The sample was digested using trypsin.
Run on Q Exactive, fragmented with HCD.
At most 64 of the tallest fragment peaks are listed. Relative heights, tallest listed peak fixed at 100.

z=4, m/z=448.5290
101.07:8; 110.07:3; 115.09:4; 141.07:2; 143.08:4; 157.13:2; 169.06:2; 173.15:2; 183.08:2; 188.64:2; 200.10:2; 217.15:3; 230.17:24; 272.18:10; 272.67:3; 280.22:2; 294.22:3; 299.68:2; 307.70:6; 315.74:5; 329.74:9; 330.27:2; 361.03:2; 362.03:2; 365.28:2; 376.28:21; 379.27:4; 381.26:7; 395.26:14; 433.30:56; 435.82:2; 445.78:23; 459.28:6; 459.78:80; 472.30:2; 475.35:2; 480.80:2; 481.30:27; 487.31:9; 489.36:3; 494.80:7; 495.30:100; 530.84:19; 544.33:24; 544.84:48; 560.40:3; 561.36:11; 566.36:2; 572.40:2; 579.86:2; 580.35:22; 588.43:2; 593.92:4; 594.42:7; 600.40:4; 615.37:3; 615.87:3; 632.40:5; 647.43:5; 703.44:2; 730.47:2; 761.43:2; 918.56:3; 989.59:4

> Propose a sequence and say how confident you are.
(+229.16)-K(+229.16)AMEAVAAQGK(+229.16) (0.99)

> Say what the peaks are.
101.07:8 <imm(Q)>; 110.07:3 <unknown>; 115.09:4 <int AA-CO>; 141.07:2 <unknown>; 143.08:4 <int AA>; 157.13:2 <unknown>; 169.06:2 <unknown>; 173.15:2 <unknown>; 183.08:2 <unknown>; 188.64:2 <y1²⁺>; 200.10:2 <int AQ>; 217.15:3 <y2²⁺>; 230.17:24 <whole tag>; 272.18:10 <unknown>; 272.67:3 <y3-NH3²⁺>; 280.22:2 <unknown>; 294.22:3 <b1²⁺>; 299.68:2 <unknown>; 307.70:6 <unknown>; 315.74:5 <unknown>; 329.74:9 <b2²⁺>; 330.27:2 <unknown>; 361.03:2 <unknown>; 362.03:2 <unknown>; 365.28:2 <unknown>; 376.28:21 <y1>; 379.27:4 <unknown>; 381.26:7 <unknown>; 395.26:14 <b3²⁺>; 433.30:56 <y2>; 435.82:2 <unknown>; 445.78:23 <unknown>; 459.28:6 <unknown>; 459.78:80 <b4²⁺>; 472.30:2 <unknown>; 475.35:2 <unknown>; 480.80:2 <unknown>; 481.30:27 <unknown>; 487.31:9 <unknown>; 489.36:3 <unknown>; 494.80:7 <unknown>; 495.30:100 <b5²⁺>; 530.84:19 <unknown>; 544.33:24 <y3-NH3>; 544.84:48 <b6²⁺>; 560.40:3 <unknown>; 561.36:11 <y3>; 566.36:2 <unknown>; 572.40:2 <unknown>; 579.86:2 <unknown>; 580.35:22 <b7²⁺>; 588.43:2 <unknown>; 593.92:4 <unknown>; 594.42:7 <unknown>; 600.40:4 <unknown>; 615.37:3 <y4-NH3>; 615.87:3 <b8²⁺>; 632.40:5 <y4>; 647.43:5 <unknown>; 703.44:2 <y5>; 730.47:2 <unknown>; 761.43:2 <unknown>; 918.56:3 <b4>; 989.59:4 <b5>

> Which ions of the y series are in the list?
y1, y2, y3, y4 and y5.